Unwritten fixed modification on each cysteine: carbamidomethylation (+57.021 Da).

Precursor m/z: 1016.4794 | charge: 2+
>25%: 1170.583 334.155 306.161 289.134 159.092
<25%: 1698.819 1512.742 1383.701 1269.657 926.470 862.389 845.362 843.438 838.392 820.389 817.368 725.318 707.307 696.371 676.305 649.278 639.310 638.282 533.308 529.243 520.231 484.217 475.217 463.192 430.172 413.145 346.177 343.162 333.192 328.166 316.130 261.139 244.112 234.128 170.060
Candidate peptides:
* WFWENVPFTEYSIWK | strong
PTMs: none
Intensity explained: 76%
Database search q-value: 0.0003
Protein: Uncharacterized protein (SMACR_02671, A0A8S9A356)
Protein positions: 275-289
Organism: Sordaria macrospora
Precursor neutral mass: 2030.944 Da
Residues the ladder does not order: W1-F2, P7-F8, T9-E10, S12-I13, W14-K15
Peak assignments: 159.092 imm(W); 306.161 a2; 316.130 int. WE; 328.166 int. PFT-H2O; 333.192 y2; 334.155 b2; 343.162 int. ENV; 346.177 int. PFT; 430.172 int. WEN; 475.217 int. PFTE; 520.231 b3; 529.243 int. WENV; 533.308 y4; 638.282 int. PFTEY; 649.278 b4; 696.371 y5; 725.318 int. PFTEYS; 845.362 b6-NH3; 862.389 b6; 926.470 y7; 1170.583 y9; 1269.657 y10; 1383.701 y11; 1512.742 y12; 1698.819 y13

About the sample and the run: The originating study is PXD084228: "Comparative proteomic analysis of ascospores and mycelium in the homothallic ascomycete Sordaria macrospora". Sample from Sordaria macrospora. Mycelium (liquid SWG, 4 days) or ascospores (solid SWG, 9-12 days) ground in liquid nitrogen, lysed; 12% SDS-PAGE lanes cut into 6 slices, in-gel digestion, C18 STAGE tips; nanoLC C18 on Q Exactive HF, data-dependent top-10 HCD. Conditions of this sample: genotype: wild type; medium: SWG medium. enzyme=trypsin. The instrument in this experiment was Q Exactive HF; ions were fragmented by HCD.